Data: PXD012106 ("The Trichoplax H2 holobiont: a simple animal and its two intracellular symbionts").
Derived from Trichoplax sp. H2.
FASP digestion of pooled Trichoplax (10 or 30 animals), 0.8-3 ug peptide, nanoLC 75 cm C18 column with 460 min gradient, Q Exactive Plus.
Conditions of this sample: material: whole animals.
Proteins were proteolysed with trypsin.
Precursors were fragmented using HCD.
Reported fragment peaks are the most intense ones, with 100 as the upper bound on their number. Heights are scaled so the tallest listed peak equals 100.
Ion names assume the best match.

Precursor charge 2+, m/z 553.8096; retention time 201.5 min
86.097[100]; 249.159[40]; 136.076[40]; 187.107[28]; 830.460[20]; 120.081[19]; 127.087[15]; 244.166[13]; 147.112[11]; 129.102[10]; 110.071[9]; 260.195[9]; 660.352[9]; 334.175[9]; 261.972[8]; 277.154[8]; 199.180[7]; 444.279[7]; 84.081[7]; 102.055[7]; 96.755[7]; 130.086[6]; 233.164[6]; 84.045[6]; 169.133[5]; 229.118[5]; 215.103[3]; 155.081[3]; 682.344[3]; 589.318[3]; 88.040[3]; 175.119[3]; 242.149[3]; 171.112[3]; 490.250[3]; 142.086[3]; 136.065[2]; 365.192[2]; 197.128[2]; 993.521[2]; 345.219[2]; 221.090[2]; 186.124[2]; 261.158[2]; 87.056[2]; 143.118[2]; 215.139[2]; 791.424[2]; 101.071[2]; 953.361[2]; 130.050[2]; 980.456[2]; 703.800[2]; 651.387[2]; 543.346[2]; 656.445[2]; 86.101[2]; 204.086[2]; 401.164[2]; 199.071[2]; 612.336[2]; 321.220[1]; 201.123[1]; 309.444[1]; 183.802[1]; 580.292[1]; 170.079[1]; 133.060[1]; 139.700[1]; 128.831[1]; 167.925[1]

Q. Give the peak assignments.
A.
y1 +K 147.112
y2 +I 260.195
y4 +DD 490.250
y5 +V 589.318
y6 +A 660.352
y8 +GL 830.460
y9 +Y 993.521
b2 +LY 277.154
b3 +G 334.175
y1-H2O 129.102
y1-NH3 130.086
a2 249.159
internal GL-CO 143.118
internal GL 171.112
internal VD-CO 187.107
internal DI-CO 201.123
internal VD 215.103
internal YG 221.090
internal DI 229.118
internal GLA 242.149
internal AVDD 401.164
immonium K-NH3 84.081
immonium L/I 86.097
immonium D 88.040
immonium Y 136.076

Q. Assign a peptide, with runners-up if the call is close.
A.
1) LYGLAVDDIK (prob. 99%)

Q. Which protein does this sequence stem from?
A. MAM domain-containing protein (TRIADDRAFT_59475, B3S5U1, Trichoplax adhaerens), residues 3776 to 3785.